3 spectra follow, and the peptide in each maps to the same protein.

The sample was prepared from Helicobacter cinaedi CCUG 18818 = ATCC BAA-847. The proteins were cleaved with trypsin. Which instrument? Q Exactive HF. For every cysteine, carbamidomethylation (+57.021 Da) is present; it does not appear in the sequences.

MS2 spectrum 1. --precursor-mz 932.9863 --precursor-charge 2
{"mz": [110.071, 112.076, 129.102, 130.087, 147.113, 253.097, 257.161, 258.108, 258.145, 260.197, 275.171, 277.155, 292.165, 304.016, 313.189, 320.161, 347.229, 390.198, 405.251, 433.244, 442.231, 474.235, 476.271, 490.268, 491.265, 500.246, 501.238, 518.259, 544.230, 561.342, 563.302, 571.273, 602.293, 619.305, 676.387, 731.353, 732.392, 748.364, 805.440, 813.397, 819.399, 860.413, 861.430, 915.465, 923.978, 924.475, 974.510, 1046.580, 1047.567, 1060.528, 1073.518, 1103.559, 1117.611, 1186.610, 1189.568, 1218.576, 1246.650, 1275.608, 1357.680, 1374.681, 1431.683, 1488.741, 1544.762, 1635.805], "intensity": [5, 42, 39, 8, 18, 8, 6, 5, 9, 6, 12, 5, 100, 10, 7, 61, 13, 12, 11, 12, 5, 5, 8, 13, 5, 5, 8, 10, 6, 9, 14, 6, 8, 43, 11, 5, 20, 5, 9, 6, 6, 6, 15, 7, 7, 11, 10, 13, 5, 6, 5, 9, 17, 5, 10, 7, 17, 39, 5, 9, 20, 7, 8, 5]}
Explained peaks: {"147.113": "y1", "260.197": "y2", "347.229": "y3", "476.271": "y4", "563.302": "y5", "676.387": "y6", "1046.580": "y9", "1117.611": "y10", "1246.650": "y11", "1488.741": "y13", "1635.805": "y14", "491.265": "b4", "748.364": "b6", "819.399": "b7", "1060.528": "b9", "129.102": "y1-H2O", "130.087": "y1-NH3", "1357.680": "y12-NH3", "474.235": "b4-NH3", "602.293": "b5-NH3", "915.465": "b8-NH3", "923.978": "parent-H2O++", "924.475": "parent-NH3++", "313.189": "internal ALQ", "442.231": "internal QEAL"}
Interpretation: KTFNQEALQELSESIK
Reliability: 99%

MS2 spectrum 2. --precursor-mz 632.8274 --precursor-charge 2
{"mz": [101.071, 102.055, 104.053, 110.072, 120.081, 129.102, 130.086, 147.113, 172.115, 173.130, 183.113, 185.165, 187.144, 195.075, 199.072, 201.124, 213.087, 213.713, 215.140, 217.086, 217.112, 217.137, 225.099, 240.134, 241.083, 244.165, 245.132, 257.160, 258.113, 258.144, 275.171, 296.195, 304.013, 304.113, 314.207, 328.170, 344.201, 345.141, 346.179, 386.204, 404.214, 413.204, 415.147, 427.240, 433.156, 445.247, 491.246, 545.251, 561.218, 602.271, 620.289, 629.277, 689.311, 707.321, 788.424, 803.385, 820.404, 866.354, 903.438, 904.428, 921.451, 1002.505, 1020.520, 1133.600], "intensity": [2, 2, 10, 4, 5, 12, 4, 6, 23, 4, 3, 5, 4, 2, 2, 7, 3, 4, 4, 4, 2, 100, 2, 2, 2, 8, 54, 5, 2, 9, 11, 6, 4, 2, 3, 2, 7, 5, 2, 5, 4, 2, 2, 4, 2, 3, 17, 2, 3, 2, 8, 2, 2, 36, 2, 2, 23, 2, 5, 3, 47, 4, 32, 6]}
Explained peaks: {"147.113": "y1", "275.171": "y2", "404.214": "y3", "491.246": "y4", "620.289": "y5", "707.321": "y6", "820.404": "y7", "921.451": "y8", "1020.520": "y9", "1133.600": "y10", "245.132": "b2", "344.201": "b3", "445.247": "b4", "129.102": "y1-H2O", "130.086": "y1-NH3", "257.160": "y2-H2O", "258.144": "y2-NH3", "386.204": "y3-H2O", "689.311": "y6-H2O", "803.385": "y7-NH3", "903.438": "y8-H2O", "904.428": "y8-NH3", "1002.505": "y9-H2O", "427.240": "b4-H2O", "217.137": "a2", "173.130": "internal VT-CO", "183.113": "internal VT-H2O", "187.144": "internal TL-CO", "201.124": "internal VT", "215.140": "internal TL", "296.195": "internal LVT-H2O", "304.113": "internal SES", "314.207": "internal LVT", "345.141": "internal SEQ", "433.156": "internal SESE", "101.071": "immonium Q", "102.055": "immonium E", "104.053": "immonium M"}
Interpretation: MLVTLSESEQK
Reliability: 99%

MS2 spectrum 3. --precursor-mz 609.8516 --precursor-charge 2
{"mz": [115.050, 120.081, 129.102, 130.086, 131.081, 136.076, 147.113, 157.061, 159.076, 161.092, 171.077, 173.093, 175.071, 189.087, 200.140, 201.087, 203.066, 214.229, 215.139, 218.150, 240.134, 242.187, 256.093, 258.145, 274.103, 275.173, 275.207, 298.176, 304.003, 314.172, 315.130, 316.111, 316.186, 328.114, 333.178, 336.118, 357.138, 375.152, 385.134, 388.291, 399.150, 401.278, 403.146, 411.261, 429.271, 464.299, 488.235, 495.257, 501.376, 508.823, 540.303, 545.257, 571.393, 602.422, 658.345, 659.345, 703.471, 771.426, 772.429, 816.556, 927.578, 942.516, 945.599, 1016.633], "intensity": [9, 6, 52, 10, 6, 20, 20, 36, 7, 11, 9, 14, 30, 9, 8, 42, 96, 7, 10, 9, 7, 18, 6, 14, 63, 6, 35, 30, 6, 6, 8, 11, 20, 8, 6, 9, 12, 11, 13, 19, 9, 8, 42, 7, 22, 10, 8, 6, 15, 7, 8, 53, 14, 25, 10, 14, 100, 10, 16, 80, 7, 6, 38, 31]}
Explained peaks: {"147.113": "y1", "275.207": "y2", "388.291": "y3", "501.376": "y4", "602.422": "y5", "703.471": "y6", "816.556": "y7", "945.599": "y8", "1016.633": "y9", "508.823": "y9++", "203.066": "b2", "274.103": "b3", "403.146": "b4", "129.102": "y1-H2O", "130.086": "y1-NH3", "927.578": "y8-H2O", "464.299": "y8-H2O++", "256.093": "b3-H2O", "385.134": "b4-H2O", "175.071": "a2", "375.152": "a4", "173.093": "internal AE-CO", "201.087": "internal AE", "215.139": "internal IT", "242.187": "internal LK", "298.176": "internal ITT-H2O", "314.172": "internal AEI", "316.111": "internal DAE", "316.186": "internal ITT", "429.271": "internal ITTL"}
Interpretation: SDAEITTLLKK
Reliability: 99%

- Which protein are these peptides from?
  Chromosome partitioning protein (parB, A0AAI8MN30).

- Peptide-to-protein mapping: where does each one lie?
  KTFNQEALQELSESIK (51-66), MLVTLSESEQK (193-203), SDAEITTLLKK (282-292).

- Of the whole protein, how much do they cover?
  38 of 295 residues covered (13%).